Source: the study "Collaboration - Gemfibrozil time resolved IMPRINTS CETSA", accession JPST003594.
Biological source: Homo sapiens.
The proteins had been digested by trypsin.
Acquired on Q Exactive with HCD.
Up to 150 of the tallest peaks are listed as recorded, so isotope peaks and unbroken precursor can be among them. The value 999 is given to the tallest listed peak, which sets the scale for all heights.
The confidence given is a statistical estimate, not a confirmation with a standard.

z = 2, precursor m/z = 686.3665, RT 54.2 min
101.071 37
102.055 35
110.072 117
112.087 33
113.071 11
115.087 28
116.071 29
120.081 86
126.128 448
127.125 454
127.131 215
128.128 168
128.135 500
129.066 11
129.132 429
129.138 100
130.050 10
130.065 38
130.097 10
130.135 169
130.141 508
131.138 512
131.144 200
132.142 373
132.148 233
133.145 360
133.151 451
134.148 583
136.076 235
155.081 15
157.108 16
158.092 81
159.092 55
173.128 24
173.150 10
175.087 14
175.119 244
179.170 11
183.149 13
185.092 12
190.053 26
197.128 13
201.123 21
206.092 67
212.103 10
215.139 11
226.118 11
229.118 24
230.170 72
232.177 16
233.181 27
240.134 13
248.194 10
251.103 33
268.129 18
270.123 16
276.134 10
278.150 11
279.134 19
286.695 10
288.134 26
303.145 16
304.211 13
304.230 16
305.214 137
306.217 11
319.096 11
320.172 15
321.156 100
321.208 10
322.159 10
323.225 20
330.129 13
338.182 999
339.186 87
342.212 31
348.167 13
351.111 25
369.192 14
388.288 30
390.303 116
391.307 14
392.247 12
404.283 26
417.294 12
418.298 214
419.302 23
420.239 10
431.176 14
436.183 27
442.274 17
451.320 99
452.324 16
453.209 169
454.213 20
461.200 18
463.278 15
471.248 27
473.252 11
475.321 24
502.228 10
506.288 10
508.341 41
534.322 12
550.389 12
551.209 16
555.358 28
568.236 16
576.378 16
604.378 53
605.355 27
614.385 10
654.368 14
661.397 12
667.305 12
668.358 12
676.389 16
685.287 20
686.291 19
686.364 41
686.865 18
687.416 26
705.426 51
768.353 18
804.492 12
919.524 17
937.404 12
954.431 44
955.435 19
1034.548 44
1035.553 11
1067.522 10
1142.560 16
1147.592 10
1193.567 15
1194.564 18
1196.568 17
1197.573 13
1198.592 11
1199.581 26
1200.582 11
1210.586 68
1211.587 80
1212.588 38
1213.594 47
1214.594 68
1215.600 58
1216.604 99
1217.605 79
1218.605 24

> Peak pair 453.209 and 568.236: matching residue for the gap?
Gap of 115.027 observed, consistent with residue mass 115.027 for aspartate (D).

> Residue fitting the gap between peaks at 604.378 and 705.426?
The gap is 101.048, which matches threonine (T), residue mass 101.048.

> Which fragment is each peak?
175.119: y1, 338.182: y2, 453.209: y3, 568.236: y4, 667.305: y5, 768.353: y6, 954.431: y7, 418.298: b1, 604.378: b2, 705.426: b3, 804.492: b4, 919.524: b5, 1034.548: b6, 157.108: y1-H2O, 158.092: y1-NH3, 320.172: y2-H2O, 321.156: y2-NH3, 436.183: y3-NH3, 551.209: y4-NH3, 937.404: y7-NH3, 390.303: a1, 576.378: a2, 686.364: precursor²⁺, 173.128: internal TV-CO, 201.123: internal TV, 270.123: internal WT-H2O, 288.134: internal WT, 330.129: internal VDD, 431.176: internal TVDD, 502.228: internal WTVD, 112.087: R-NH3 immonium, 136.076: Y immonium, 159.092: W immonium, 305.214: tag ion, 126.128: tag reporter, 127.125: tag reporter, 127.131: tag reporter, 128.128: tag reporter, 128.135: tag reporter, 129.132: tag reporter, 129.138: tag reporter, 130.135: tag reporter, 130.141: tag reporter, 131.138: tag reporter, 131.144: tag reporter, 132.142: tag reporter, 132.148: tag reporter, 133.145: tag reporter, 133.151: tag reporter, 134.148: tag reporter, 306.217: tag ion iso1, 322.159: y2-NH3 iso1, 339.186: y2 iso1, 391.307: a1 iso1, 419.302: b1 iso1, 454.213: y3 iso1, 686.865: precursor²⁺ iso1, 955.435: y7 iso1, 1035.553: b6 iso1

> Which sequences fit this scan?
[+304.2071]-IWTVDDYR
How sure: confident, 99%

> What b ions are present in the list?
b1, b2, b3, b4, b5 and b6.

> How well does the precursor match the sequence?
Since the calculated m/z is 686.3650, the error works out to +2.1 ppm.

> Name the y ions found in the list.
y1, y2, y3, y4, y5, y6 and y7.

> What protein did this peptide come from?
Autophagy-related protein 16-1 (ATG16L1, Q676U5), residues 392 to 399.